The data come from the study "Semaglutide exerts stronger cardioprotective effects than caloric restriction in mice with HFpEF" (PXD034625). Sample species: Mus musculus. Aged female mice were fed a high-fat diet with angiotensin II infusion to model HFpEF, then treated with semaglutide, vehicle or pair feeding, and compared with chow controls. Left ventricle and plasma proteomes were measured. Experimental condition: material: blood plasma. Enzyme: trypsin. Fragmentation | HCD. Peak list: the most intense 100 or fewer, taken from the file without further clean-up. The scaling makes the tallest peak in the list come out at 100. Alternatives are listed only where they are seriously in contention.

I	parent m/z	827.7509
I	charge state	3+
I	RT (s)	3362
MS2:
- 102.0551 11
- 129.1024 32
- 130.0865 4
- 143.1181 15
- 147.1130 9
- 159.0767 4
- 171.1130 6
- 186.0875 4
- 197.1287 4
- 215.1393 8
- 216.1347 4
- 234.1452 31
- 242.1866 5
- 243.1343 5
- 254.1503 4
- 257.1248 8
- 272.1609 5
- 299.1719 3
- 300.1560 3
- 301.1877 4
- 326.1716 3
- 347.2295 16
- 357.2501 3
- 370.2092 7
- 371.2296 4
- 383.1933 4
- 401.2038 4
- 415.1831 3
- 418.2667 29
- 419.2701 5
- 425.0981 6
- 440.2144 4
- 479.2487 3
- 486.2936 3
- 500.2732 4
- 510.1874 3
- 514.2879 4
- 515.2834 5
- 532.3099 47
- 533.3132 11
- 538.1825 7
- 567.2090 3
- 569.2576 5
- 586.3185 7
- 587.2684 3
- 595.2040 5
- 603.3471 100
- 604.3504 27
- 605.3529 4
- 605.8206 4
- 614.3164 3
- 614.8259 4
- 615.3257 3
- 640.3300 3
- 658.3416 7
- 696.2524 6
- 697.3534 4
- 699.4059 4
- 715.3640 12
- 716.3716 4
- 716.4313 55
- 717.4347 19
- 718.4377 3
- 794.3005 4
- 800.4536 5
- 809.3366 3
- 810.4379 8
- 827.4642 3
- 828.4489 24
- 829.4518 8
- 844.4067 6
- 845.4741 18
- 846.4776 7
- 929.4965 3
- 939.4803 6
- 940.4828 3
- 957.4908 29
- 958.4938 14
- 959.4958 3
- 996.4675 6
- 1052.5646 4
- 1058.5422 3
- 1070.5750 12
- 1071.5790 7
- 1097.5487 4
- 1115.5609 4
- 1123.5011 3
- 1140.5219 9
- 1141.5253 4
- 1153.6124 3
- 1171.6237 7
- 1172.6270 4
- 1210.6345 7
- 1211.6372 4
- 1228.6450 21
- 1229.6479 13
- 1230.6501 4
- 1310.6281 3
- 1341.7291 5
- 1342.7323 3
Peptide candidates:
1. IKEEGTGIELTGIGSC(+47.98)EIANALSK (confidence 90%)
Modified residues: trioxidation on C16
Elemental formula: C103H177N27O41S
Theoretical neutral mass: 2480.2316 Da
Precursor mass error: -0.3 ppm
Share of listed intensity explained: 86%
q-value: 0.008
Source protein: Pregnancy zone protein (Pzp, Q61838)
Species: Mus musculus
Peak annotations:
102.0551 → imm. E
129.1024 → y(1)-H2O
130.0865 → y(1)-NH3
143.1181 → int GI-CO
147.1130 → y(1)
159.0767 → int GT
171.1130 → int GI
186.0875 → int AN
197.1287 → int LT-H2O
215.1393 → int LT
216.1347 → y(2)-H2O
234.1452 → y(2)
242.1866 → b(2)
243.1343 → int IE
254.1503 → int TGI-H2O
257.1248 → int ANA
272.1609 → int TGI
299.1719 → int IAN
300.1560 → int GIE
347.2295 → y(3)
370.2092 → int IANA
371.2296 → b(3)
401.2038 → int TGIE
418.2667 → y(4)
419.2701 → y(4) iso1
425.0981 → int GSC(+47.98)E
479.2487 → b(9)++
500.2732 → b(4)
515.2834 → y(5)-NH3
532.3099 → y(5)
533.3132 → y(5) iso1
586.3185 → b(11)++
603.3471 → y(6)
604.3504 → y(6) iso1
605.3529 → y(6) iso2
605.8206 → b(12)-H2O++
614.8259 → b(12)++
615.3257 → b(12)++ iso1
640.3300 → b(6)-H2O
658.3416 → b(6)
697.3534 → b(7)-H2O
699.4059 → y(7)-NH3
715.3640 → b(7)
716.3716 → b(7) iso1
716.4313 → y(7)
717.4347 → y(7) iso1
718.4377 → y(7) iso2
810.4379 → b(8)-H2O
845.4741 → y(8)
846.4776 → y(8) iso1
929.4965 → a(9)
939.4803 → b(9)-H2O
940.4828 → b(9)-H2O iso1
957.4908 → b(9)
958.4938 → b(9) iso1
959.4958 → b(9) iso2
996.4675 → y(9)
1052.5646 → b(10)-H2O
1070.5750 → b(10)
1071.5790 → b(10) iso1
1115.5609 → b(22)-H2O++
1123.5011 → y(11)-NH3
1140.5219 → y(11)
1141.5253 → y(11) iso1
1153.6124 → b(11)-H2O
1171.6237 → b(11)
1172.6270 → b(11) iso1
1210.6345 → b(12)-H2O
1211.6372 → b(12)-H2O iso1
1228.6450 → b(12)
1229.6479 → b(12) iso1
1230.6501 → b(12) iso2
1310.6281 → y(13)
1341.7291 → b(13)
1342.7323 → b(13) iso1